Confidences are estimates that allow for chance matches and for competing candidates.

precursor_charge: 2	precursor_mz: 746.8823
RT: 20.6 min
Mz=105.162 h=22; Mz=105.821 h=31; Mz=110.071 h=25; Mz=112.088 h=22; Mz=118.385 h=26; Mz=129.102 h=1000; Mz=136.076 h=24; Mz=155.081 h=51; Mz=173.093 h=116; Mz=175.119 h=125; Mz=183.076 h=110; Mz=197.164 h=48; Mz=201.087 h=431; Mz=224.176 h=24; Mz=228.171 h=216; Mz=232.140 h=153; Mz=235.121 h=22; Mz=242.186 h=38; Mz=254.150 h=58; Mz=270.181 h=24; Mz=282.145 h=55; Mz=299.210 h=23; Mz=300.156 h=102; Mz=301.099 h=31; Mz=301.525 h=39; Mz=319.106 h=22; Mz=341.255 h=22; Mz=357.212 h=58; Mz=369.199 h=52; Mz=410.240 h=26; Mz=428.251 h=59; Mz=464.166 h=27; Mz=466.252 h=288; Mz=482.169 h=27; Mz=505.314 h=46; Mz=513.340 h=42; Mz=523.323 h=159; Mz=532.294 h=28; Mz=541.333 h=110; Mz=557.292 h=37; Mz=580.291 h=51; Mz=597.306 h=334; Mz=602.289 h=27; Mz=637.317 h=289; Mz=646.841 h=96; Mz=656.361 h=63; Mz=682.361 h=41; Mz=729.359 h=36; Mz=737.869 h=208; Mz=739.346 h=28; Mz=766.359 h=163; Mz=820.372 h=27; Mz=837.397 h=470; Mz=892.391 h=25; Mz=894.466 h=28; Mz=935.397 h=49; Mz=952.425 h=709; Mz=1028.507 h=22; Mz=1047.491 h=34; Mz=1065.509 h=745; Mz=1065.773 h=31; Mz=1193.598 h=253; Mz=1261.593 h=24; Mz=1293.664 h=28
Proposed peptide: EAVKLDAEGNPHGR
Probability: 99%
Formula: C62H101N21O22 | Matched intensity: 76% | Bonds covered: 13 of 13 | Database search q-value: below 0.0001 | Neutral mass: 1491.750 Da
Peak assignments:
* 1065.509 = y10
* 952.425 = y9
* 837.397 = y8
* 201.087 = b2
* 597.306 = y11++
* 637.317 = y6
* 466.252 = y4
* 1193.598 = y11
* 228.171 = internal VK
* 737.869 = precursor-H2O++
* 766.359 = y7
* 523.323 = b5-H2O
* 232.140 = y2
* 175.119 = y1
* 173.093 = a2
* 541.333 = b5
* 183.076 = b2-H2O
* 300.156 = b3
* 646.841 = y12++
* 656.361 = b6
* 428.251 = b4
* 357.212 = internal KLD
* 282.145 = b3-H2O
* 369.199 = y3
* 580.291 = y5
* 935.397 = y9-NH3
* 513.340 = a5
* 682.361 = y13++
* 242.186 = internal KL
* 1047.491 = y10-H2O
* 820.372 = y8-NH3
* 410.240 = b4-H2O
* 110.071 = H immonium
* 299.210 = internal AVK
* 235.121 = internal PH
* 341.255 = internal VKL
* 112.088 = R-NH3 immonium

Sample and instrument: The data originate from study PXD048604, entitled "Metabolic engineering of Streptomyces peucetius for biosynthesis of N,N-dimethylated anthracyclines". Taxonomy: Streptomyces peucetius subsp. caesius. Digestion was done with trypsin. Fragmentation was carried out by HCD, with Q Exactive HF as the instrument.